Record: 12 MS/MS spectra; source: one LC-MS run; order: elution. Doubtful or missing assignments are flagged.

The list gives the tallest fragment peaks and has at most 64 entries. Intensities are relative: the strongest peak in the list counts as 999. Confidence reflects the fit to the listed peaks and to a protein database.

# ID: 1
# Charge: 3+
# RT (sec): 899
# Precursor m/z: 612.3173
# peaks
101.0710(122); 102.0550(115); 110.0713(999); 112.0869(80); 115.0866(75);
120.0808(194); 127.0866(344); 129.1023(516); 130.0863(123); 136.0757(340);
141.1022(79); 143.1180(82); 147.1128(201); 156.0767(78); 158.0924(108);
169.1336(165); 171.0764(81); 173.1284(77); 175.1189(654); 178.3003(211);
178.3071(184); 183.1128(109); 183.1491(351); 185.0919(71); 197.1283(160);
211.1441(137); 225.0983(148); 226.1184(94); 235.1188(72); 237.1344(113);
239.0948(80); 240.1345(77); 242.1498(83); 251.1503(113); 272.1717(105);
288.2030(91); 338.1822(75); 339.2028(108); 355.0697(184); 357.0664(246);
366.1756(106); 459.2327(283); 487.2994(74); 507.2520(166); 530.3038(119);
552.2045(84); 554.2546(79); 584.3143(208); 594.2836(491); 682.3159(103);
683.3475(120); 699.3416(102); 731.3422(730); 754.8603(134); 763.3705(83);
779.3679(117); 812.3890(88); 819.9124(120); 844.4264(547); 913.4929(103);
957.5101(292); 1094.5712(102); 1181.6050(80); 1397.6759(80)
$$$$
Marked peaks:
175.12: y1
507.25: y5
594.28: y6
731.34: y7
366.18: y7++
844.43: y8
957.51: y9
1094.57: y10
1181.61: y11
1397.68: y13
699.34: y13++
763.37: y14++
819.91: y15++
197.13: b2
158.09: y1-NH3
754.86: y14-NH3++
169.13: a2
183.15: int PL-CO
211.14: int PL
225.10: int SH
242.15: int LQ
251.15: int HL
338.18: int SHL
339.20: int PLQ
101.07: imm Q
102.06: imm E
110.07: imm H
112.09: imm R-NH3
Likeliest peptide: VPLQSESHLIHSGSTSR
Assignment confidence: 0.99
Precursor error: -1.8 ppm
Matched intensity: 55%
Peptide ends: one end was not made by the enzyme

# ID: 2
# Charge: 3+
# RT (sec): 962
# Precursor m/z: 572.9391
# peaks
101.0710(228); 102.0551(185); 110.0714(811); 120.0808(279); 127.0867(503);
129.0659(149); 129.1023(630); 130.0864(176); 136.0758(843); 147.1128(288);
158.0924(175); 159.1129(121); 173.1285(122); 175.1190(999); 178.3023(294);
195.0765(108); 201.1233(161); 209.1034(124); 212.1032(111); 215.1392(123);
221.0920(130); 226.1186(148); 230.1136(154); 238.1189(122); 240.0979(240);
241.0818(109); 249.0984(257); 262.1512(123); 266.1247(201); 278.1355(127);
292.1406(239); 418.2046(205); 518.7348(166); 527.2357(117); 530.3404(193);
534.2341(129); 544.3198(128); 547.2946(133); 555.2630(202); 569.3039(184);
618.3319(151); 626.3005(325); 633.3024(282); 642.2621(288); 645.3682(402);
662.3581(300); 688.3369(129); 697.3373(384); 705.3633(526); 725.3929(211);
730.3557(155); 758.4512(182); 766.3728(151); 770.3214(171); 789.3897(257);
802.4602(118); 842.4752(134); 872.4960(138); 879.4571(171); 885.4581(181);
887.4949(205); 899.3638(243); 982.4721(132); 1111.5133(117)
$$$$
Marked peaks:
175.12: y1
262.15: y2
547.29: y4
618.33: y5
705.36: y6
266.12: b2
527.24: b4
642.26: b5
770.32: b6
899.36: b7
158.09: y1-NH3
688.34: y6-NH3
249.10: b2-NH3
101.07: imm Q
102.06: imm E
110.07: imm H
120.08: imm F
Likeliest peptide: HQNFDQELSANK(+43.01)SR
Assignment confidence: 0.90
Precursor error: -1.2 ppm
Matched intensity: 33%

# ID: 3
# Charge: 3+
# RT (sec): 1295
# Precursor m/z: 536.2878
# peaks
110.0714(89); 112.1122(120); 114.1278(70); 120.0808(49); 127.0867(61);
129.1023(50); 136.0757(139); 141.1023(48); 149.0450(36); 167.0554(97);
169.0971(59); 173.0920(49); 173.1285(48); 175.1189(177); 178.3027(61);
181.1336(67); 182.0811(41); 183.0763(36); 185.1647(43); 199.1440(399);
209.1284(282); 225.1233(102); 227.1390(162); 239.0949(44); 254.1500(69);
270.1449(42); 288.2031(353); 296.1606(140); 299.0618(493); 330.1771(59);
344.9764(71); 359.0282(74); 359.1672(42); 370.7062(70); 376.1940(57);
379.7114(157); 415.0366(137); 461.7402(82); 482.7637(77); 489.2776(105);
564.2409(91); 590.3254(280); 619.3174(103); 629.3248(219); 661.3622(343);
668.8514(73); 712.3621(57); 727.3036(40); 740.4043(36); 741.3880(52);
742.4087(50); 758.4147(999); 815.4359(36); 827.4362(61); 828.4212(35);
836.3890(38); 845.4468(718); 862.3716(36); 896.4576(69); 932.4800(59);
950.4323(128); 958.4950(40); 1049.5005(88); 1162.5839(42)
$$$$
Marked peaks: none made
Likeliest peptide: no confident match

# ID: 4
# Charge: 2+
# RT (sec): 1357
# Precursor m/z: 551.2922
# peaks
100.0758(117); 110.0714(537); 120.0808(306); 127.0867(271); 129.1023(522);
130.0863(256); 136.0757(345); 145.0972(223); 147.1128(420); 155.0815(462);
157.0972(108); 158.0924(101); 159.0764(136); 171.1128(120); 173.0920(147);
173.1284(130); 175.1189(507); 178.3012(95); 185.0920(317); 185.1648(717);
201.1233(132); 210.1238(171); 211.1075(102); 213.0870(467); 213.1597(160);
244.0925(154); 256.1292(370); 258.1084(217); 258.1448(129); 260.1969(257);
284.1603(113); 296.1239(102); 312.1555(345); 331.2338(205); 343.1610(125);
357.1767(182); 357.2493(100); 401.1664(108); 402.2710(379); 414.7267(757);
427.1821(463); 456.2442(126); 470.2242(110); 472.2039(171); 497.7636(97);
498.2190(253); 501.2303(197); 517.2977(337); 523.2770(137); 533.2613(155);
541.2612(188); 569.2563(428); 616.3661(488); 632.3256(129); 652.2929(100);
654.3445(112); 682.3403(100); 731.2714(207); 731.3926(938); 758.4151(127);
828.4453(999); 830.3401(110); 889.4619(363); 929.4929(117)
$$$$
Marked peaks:
147.11: y1
260.20: y2
331.23: y3
402.27: y4
517.30: y5
616.37: y6
731.39: y7
828.45: y8
414.73: y8++
929.49: y9
173.09: b2
129.10: y1-H2O
130.09: y1-NH3
456.24: y9-H2O++
155.08: b2-H2O
256.13: b3-H2O
145.10: a2
258.11: int DAA
312.16: int PDV
357.18: int VDAA
401.17: int DVDA
427.18: int PDVD
498.22: int PDVDA
569.26: int PDVDAA
Likeliest peptide: ATTPDVDAALK
Assignment confidence: 0.99
Precursor error: -1.4 ppm
Matched intensity: 53%
Peptide ends: one end was not made by the enzyme

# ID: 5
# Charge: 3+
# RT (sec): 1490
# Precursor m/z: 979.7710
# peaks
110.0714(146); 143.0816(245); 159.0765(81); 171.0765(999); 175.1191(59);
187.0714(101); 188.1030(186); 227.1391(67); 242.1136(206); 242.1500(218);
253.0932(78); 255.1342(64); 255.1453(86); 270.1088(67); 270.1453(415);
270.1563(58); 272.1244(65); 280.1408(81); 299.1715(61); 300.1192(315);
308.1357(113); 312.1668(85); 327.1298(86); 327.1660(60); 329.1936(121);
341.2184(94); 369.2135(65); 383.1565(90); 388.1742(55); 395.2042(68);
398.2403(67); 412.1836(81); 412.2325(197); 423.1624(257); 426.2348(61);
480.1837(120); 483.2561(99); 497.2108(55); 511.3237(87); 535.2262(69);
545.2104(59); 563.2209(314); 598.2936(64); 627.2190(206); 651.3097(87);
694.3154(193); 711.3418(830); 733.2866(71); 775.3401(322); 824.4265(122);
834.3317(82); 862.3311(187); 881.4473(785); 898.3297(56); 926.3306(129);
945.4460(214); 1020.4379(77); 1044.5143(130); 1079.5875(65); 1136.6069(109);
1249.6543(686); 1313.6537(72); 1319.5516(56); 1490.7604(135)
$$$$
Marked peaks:
175.12: y1
329.19: y3
775.34: y7
388.17: y7++
945.45: y9
1044.51: y10
1313.65: y13
187.07: b2
255.15: y2-NH3
312.17: y3-NH3
412.23: y4-CH4SO
598.29: y6-CH4SO
711.34: y7-CH4SO
824.43: y8-CH4SO
881.45: y9-CH4SO
1079.59: y11-CH4SO
1136.61: y12-CH4SO
1249.65: y13-CH4SO
1490.76: y16-CH4SO
270.11: b3-H2O
327.13: b4-H2O
1020.44: b11-CH4SO
1319.55: b14-CH4SO
159.08: a2
110.07: imm H
Likeliest peptide: GETGLP(+15.99)GHDGM(+15.99)P(+15.99)GEP(+15.99)GAP(+15.99)GVVGLP(+15.99)GEM(+15.99)GPR
Assignment confidence: 0.40

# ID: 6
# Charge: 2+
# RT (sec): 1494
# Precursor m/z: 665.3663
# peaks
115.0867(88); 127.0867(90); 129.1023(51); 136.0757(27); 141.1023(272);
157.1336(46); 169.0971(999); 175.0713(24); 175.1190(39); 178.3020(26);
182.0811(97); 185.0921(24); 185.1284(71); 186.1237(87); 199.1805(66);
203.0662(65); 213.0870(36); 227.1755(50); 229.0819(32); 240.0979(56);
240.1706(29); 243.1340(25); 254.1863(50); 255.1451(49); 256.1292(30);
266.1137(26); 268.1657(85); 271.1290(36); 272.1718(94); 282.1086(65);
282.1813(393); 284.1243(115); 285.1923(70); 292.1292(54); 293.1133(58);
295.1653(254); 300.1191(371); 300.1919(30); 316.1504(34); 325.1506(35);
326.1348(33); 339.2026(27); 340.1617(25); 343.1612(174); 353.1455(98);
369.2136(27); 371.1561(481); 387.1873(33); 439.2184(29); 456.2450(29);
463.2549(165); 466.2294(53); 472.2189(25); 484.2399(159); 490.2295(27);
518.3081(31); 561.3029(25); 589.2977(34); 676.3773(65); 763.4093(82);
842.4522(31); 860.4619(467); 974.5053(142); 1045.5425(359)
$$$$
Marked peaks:
175.12: y1
272.17: y2
518.31: y4
676.38: y6
763.41: y7
860.46: y8
974.51: y9
1045.54: y10
285.19: b2
255.15: y2-NH3
842.45: y8-H2O
268.17: b2-NH3
339.20: b3-NH3
343.16: int PSGT
490.23: int PSGTF
589.30: int PSGTFV
Likeliest peptide: IK(+43.01)ANPSGTFVPR
Assignment confidence: 0.85
Precursor error: -1.5 ppm
Matched intensity: 26%

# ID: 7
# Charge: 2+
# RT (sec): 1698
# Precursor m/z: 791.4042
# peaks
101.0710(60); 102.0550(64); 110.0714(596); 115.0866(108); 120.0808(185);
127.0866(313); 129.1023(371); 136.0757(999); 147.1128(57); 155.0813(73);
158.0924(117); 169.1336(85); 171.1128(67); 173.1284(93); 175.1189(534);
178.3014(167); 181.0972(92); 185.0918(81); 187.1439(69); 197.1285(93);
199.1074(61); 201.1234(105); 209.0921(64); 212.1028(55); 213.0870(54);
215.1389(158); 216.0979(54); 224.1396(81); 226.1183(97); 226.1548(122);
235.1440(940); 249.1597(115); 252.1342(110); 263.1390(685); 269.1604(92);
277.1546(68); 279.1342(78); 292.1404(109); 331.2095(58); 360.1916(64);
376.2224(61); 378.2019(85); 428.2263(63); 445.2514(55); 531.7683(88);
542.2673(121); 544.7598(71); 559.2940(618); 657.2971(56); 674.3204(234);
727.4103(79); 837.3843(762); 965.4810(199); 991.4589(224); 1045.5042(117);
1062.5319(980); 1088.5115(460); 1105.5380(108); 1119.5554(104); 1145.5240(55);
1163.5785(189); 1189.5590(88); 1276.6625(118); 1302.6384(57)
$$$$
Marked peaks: none made
Likeliest peptide: unknown

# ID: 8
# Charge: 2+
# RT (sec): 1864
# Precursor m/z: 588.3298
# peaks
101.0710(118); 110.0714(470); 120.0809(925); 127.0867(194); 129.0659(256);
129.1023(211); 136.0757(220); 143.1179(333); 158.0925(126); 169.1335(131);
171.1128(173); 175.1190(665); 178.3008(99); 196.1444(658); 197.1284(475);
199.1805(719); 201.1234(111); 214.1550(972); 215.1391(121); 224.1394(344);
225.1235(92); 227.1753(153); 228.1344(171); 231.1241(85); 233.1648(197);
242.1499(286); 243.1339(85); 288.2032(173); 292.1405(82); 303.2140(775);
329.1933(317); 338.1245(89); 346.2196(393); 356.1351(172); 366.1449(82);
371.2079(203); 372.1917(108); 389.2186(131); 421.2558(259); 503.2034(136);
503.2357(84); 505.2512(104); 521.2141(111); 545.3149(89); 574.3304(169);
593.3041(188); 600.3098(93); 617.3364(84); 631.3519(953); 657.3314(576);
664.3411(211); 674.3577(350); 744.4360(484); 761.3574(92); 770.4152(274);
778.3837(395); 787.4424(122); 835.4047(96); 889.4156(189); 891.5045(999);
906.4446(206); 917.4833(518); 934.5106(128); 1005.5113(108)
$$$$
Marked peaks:
175.12: y1
346.22: y2
617.34: y5
674.36: y6
787.44: y7
934.51: y8
242.15: b2
389.22: b3
158.09: y1-NH3
329.19: y2-NH3
600.31: y5-NH3
657.33: y6-NH3
770.42: y7-NH3
917.48: y8-NH3
224.14: b2-H2O
225.12: b2-NH3
371.21: b3-H2O
372.19: b3-NH3
101.07: a1
214.16: a2
228.13: int LGG
120.08: imm F
Likeliest peptide: QIFLGGVDK(+43.01)R
Assignment confidence: 0.85
Precursor error: -0.7 ppm
Matched intensity: 39%

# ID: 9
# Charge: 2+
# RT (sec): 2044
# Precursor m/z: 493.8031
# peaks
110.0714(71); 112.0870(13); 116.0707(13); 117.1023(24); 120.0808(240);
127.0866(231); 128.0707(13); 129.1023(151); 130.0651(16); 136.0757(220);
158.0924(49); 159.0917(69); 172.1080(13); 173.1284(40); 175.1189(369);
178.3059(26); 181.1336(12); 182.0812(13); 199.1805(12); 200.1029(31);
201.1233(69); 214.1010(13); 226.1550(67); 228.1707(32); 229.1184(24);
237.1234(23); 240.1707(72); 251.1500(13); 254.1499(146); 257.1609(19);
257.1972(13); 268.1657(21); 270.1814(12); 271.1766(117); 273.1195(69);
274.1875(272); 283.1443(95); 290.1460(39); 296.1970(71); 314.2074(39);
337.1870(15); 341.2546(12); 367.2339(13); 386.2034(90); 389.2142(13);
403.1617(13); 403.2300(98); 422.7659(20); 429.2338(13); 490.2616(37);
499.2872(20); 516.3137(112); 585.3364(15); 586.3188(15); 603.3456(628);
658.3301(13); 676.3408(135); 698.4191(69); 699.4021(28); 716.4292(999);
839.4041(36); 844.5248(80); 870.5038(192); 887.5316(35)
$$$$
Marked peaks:
175.12: y1
290.15: y2
403.23: y3
516.31: y4
603.35: y5
716.43: y6
844.52: y7
422.77: y7++
271.18: b2
158.09: y1-NH3
273.12: y2-NH3
386.20: y3-NH3
499.29: y4-NH3
585.34: y5-H2O
586.32: y5-NH3
698.42: y6-H2O
699.40: y6-NH3
254.15: b2-NH3
367.23: b3-NH3
173.13: int LS-CO
201.12: int LS
229.12: int LD
296.20: int LSI-H2O
314.21: int LSI
429.23: int SILD
112.09: imm R-NH3
Likeliest peptide: (+43.01)-VKLSILDR
Assignment confidence: 0.55
Lower-ranked matches: VK(+43.01)LSILDR [0.25]
Same sequence; the site is what is uncertain.

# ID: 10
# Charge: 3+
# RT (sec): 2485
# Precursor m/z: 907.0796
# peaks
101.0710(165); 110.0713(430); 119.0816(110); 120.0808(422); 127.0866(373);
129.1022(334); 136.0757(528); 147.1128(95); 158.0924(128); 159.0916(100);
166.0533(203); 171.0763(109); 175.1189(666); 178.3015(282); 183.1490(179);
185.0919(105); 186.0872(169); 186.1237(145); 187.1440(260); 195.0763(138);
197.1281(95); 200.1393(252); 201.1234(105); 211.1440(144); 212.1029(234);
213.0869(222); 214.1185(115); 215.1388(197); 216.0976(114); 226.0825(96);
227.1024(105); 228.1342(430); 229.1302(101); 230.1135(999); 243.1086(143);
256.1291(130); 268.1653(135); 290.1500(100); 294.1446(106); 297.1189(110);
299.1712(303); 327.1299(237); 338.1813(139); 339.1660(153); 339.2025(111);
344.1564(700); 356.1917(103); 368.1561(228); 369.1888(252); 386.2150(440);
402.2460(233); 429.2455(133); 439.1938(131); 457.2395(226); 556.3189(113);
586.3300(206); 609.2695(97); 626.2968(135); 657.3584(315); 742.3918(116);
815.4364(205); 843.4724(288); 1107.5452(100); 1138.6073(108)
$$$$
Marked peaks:
175.12: y1
386.22: y3
556.32: y5
815.44: y8
1107.55: y10
215.14: b2
158.09: y1-NH3
369.19: y3-NH3
356.19: y7-NH3++
197.13: b2-H2O
187.14: a2
212.10: int ATG-H2O
230.11: int ATG
268.17: int GIP
101.07: imm Q
136.08: imm Y
Likeliest peptide: TLTEMTEATQN(+0.98)LEM(+15.99)YESATGIPNR isolated at M+2
Assignment confidence: 0.60
Lower-ranked matches: TLTEMTEATQ(+0.98)NLEM(+15.99)YESATGIPNR isolated at M+2 [0.15]

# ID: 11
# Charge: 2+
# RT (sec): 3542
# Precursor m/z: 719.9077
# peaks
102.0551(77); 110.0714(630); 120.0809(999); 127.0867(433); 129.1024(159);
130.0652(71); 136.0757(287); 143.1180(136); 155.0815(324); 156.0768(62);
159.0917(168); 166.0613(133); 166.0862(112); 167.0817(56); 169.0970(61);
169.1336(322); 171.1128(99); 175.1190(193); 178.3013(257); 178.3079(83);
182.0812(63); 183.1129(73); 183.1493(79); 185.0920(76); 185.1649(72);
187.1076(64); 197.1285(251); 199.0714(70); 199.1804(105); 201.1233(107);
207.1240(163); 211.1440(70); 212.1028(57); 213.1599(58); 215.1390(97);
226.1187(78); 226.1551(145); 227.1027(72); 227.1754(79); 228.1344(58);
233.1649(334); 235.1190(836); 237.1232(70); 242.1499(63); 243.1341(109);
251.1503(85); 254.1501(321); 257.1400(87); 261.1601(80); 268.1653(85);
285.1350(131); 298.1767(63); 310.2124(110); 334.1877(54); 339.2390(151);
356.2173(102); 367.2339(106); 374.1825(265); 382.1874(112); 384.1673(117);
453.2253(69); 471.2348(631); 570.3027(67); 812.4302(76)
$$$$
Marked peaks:
237.12: y2
374.18: y3
471.23: y4
570.30: y5
812.43: y7
261.16: b2
453.23: y4-H2O
233.16: a2
254.15: int GPV
268.17: int LGP
310.21: int PVI
334.19: int VPH
356.22: int IIE
367.23: int LGPV
382.19: int PHF
102.06: imm E
110.07: imm H
120.08: imm F
Likeliest peptide: FLGPVIIEVPHFA
Assignment confidence: 0.90
Precursor error: -0.8 ppm
Matched intensity: 39%
Peptide ends: one end was not made by the enzyme

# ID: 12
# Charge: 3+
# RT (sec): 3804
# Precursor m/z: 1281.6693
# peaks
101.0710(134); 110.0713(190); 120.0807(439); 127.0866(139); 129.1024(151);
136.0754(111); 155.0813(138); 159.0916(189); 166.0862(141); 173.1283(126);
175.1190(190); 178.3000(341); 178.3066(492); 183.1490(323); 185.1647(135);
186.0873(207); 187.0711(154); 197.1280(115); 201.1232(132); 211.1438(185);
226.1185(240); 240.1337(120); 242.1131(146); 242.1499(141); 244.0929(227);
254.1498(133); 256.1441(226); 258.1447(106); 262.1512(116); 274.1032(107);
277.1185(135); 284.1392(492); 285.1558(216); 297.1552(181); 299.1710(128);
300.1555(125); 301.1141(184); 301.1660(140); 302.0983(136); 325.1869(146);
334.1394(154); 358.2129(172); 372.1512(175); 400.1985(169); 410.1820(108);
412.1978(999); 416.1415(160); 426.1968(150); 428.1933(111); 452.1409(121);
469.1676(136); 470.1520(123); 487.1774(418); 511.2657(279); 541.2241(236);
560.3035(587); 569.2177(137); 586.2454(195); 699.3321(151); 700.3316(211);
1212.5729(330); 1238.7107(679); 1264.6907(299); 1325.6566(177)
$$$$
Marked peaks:
560.30: y5
300.16: b3
1212.57: b12
1325.66: b13
129.10: y1-H2O
258.14: y2-NH3
358.21: y3-H2O
101.07: imm Q
120.08: imm F
Likeliest peptide: IGELGPQATTEDIIFEGAGLAISAPIFAQGNSLPSTQK isolated at M+1
Assignment confidence: 0.50

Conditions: Biological source: Scylla paramamosain. Proteolysis was carried out with trypsin. The mass spectrometer used was Orbitrap Fusion Lumos, with HCD as the fragmentation method.